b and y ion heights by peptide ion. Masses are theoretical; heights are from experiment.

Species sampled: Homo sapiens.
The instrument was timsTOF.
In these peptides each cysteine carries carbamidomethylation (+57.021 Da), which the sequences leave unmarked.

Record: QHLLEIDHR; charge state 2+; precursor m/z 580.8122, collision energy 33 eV
266.125 66 b2
312.178 47 y2
379.209 66 b3
492.293 73 b4
540.289 81 y4
621.336 11 b5
669.331 53 y5
782.416 100 y6
895.500 66 y7

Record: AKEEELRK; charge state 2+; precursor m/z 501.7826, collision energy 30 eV
303.214 5 y2
329.182 24 b3
416.298 8 y3
545.341 41 y4
587.267 22 b5
674.383 83 y5
803.426 100 y6
856.452 6 b7
931.521 14 y7

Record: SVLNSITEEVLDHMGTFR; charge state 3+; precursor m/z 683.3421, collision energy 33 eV
300.192 31 b3
423.235 41 y3
480.257 31 y4
538.271 69 y9^2
602.793 47 y10^2
614.351 15 b6
667.314 42 y11^2
717.838 100 y12^2
748.356 58 y6
774.380 36 y13^2
817.896 83 y14^2
863.383 7 y7
874.917 60 y15^2
931.459 97 y16^2
937.454 39 b17^2
976.467 45 y8
980.993 25 y17^2
1075.535 15 y9
1204.578 33 y10
1434.668 21 y12

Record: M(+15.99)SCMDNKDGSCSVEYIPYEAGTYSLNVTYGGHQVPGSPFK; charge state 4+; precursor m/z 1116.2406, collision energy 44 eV
695.231 50 b12^2
755.216 37 b6
890.818 73 b15^2
947.360 56 b16^2
1055.024 100 y20^2
1090.542 26 y21^2
1285.122 39 y24^2

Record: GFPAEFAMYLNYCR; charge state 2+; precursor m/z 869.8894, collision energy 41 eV
373.187 56 b4
498.213 33 y3
502.230 45 b5
612.256 81 y4
649.298 59 b6
720.335 85 b7
725.340 71 y5
851.376 56 b8
888.403 45 y6
1014.439 28 b9
1019.444 40 y7
1090.481 49 y8
1237.549 100 y9
1366.592 58 y10
1437.629 28 y11
1534.682 23 y12

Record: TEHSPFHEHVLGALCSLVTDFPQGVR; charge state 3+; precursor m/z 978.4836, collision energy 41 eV
331.209 90 y3
368.156 87 b3
455.188 63 b4
551.739 87 b9^2
552.241 48 b5
556.320 36 y5
601.273 65 b10^2
657.815 92 b11^2
686.326 50 b12^2
703.389 83 y6
721.844 100 b13^2
778.386 48 b14^2
818.416 34 y7
858.402 19 b15^2
901.918 25 b16^2
919.463 52 y8
958.460 57 b17^2
1007.994 72 b18^2
1018.532 36 y9
1058.518 66 b19^2
1189.565 90 b21^2
1191.605 28 y21^2
1201.538 17 b10
1218.648 33 y11
1238.092 45 b22^2
1283.647 46 y23^2
1378.678 42 y12

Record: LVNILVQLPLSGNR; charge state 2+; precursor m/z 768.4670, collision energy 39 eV
327.203 60 b3
440.287 26 b4
553.371 48 b5
643.352 100 y6
652.439 58 b6
756.436 55 y7
884.495 32 y8
983.563 26 y9
1096.647 16 y10
1190.751 39 b11
1209.731 39 y11
1323.774 14 y12

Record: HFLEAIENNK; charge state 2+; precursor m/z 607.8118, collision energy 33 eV
285.135 45 b2
375.199 46 y3
504.241 36 y4
527.261 93 b4
598.298 75 b5
617.325 9 y5
688.362 40 y6
711.382 73 b6
817.405 49 y7
840.425 31 b7
930.489 100 y8
954.468 84 b8
1068.511 6 b9
1077.557 59 y9

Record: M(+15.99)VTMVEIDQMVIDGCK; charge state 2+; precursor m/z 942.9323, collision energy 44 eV
348.159 56 b3
364.165 65 y3
479.192 82 y4
479.199 64 b4
578.268 18 b5
592.276 30 y5
691.344 100 y6
707.310 66 b6
935.421 82 b8
1065.470 41 y9
1178.554 37 y10
1406.665 52 y12

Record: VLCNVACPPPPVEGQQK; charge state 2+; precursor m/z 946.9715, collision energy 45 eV
373.190 67 b3
460.251 65 y4
487.233 45 b4
586.302 55 b5
657.339 53 b6
785.415 46 y7
817.370 60 b7
882.468 81 y8
914.422 100 b8
979.521 69 y9
1076.573 72 y10
1236.604 17 y11
1307.641 18 y12

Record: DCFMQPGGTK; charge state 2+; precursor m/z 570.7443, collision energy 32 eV
276.065 60 b2
423.133 35 b3
459.256 100 y5
554.174 30 b4
587.315 41 y6
718.355 34 y7
865.424 56 y8

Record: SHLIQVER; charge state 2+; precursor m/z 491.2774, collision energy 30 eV
225.098 29 b2
304.162 15 y2
338.182 21 b3
403.230 42 y3
451.266 42 b4
531.289 22 y4
579.325 10 b5
644.373 78 y5
678.393 28 b6
757.457 100 y6
807.436 6 b7
894.516 10 y7

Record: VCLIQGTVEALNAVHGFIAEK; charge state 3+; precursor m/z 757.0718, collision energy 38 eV
260.106 100 b2
373.190 80 b3
486.269 36 y9^2
486.274 43 b4
614.333 52 b5
664.366 54 y6
799.930 88 y15^2
801.425 50 y7
828.441 75 y16^2
892.471 76 y17^2
900.494 42 y8
949.013 83 y18^2
1085.574 42 y10